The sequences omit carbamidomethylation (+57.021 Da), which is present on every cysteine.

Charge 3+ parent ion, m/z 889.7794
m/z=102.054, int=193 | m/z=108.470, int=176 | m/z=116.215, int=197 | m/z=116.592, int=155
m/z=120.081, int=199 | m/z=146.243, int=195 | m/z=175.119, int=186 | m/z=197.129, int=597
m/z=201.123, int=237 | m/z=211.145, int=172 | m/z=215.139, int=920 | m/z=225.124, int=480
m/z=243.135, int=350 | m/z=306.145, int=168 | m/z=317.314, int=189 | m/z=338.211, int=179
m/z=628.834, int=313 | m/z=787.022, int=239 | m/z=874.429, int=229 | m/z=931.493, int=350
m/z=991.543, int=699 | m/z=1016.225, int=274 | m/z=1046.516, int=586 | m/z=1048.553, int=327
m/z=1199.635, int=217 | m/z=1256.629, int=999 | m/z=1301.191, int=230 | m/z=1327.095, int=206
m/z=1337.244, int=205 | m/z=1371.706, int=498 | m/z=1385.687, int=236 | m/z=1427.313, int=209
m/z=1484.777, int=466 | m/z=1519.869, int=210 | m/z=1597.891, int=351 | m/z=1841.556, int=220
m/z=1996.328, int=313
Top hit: [Acetyl]-SILTDNPTWIIDPIDGTTNFVHR (90%)
Elemental formula: C120H183N31O38; Matched intensity: 58%; Cleavages seen: 9 of 22
Ion assignments:
m/z=102.054, int=193, annotation=a1 | m/z=108.470, int=176, annotation=? | m/z=116.215, int=197, annotation=? | m/z=116.592, int=155, annotation=?
m/z=120.081, int=199, annotation=immonium F | m/z=146.243, int=195, annotation=? | m/z=175.119, int=186, annotation=y1 | m/z=197.129, int=597, annotation=?
m/z=201.123, int=237, annotation=? | m/z=211.145, int=172, annotation=int PI | m/z=215.139, int=920, annotation=a2 | m/z=225.124, int=480, annotation=b2-H2O
m/z=243.135, int=350, annotation=b2 | m/z=306.145, int=168, annotation=? | m/z=317.314, int=189, annotation=? | m/z=338.211, int=179, annotation=b3-H2O
m/z=628.834, int=313, annotation=y11 2+ | m/z=787.022, int=239, annotation=? | m/z=874.429, int=229, annotation=? | m/z=931.493, int=350, annotation=y8
m/z=991.543, int=699, annotation=y17 2+ | m/z=1016.225, int=274, annotation=? | m/z=1046.516, int=586, annotation=y9 | m/z=1048.553, int=327, annotation=y18 2+
m/z=1199.635, int=217, annotation=? | m/z=1256.629, int=999, annotation=y11 | m/z=1301.191, int=230, annotation=? | m/z=1327.095, int=206, annotation=?
m/z=1337.244, int=205, annotation=? | m/z=1371.706, int=498, annotation=y12 | m/z=1385.687, int=236, annotation=? | m/z=1427.313, int=209, annotation=?
m/z=1484.777, int=466, annotation=y13 | m/z=1519.869, int=210, annotation=? | m/z=1597.891, int=351, annotation=? | m/z=1841.556, int=220, annotation=?
m/z=1996.328, int=313, annotation=?

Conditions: This sample is of Homo sapiens origin. Digestion enzyme: trypsin. The peptide ions were fragmented by HCD.